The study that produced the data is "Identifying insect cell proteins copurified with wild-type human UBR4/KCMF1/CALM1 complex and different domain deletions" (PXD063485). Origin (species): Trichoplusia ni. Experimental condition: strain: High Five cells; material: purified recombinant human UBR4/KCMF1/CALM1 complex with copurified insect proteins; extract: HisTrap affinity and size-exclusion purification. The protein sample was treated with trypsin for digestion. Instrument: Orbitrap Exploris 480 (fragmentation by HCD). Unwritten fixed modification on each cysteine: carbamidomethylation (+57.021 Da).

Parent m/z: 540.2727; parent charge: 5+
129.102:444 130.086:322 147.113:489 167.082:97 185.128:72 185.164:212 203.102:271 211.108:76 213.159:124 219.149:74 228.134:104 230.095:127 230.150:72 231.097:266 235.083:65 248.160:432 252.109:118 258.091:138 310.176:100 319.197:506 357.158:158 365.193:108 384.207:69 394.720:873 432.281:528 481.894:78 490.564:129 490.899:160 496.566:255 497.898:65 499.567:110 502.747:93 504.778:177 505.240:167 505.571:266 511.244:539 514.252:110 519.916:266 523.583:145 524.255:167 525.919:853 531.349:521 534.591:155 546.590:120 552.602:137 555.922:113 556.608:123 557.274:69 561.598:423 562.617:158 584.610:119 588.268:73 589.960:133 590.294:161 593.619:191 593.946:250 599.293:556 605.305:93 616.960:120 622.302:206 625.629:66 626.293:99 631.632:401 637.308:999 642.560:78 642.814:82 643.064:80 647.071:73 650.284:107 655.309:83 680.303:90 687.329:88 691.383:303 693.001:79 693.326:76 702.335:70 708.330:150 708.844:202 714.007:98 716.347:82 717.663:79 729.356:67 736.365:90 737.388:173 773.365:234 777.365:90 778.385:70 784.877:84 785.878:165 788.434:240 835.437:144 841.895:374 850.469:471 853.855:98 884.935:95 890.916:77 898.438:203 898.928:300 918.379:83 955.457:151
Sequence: INHEGEVNRARYMPQNPCVIATK - 99%
Modifications: only the fixed ones
Chemical formula: C114H185N37O35S2
Precursor mass error: -0.2 ppm
Share of listed intensity explained: 39%
Backbone bonds with an ion: 13 of 22
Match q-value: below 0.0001
Stretches of unproven order: I1-N2, E4-E6, V7-M13
Peak identities:
147.113 → y(1)
248.160 → y(2)
319.197 → y(3)
432.281 → y(4)
531.349 → y(5)
691.383 → y(6)
788.434 → y(7)
394.720 → y(7)++
778.385 → y(20)+++
228.134 → b(2)
365.193 → b(3)
680.303 → b(6)
785.878 → b(13)++
524.255 → b(13)+++
556.608 → b(14)+++
898.438 → b(15)++
599.293 → b(15)+++
955.457 → b(16)++
637.308 → b(16)+++
129.102 → y(1)-H2O
130.086 → y(1)-NH3
230.150 → y(2)-H2O
211.108 → b(2)-NH3
777.365 → b(13)-NH3++
357.158 → internal-MPQ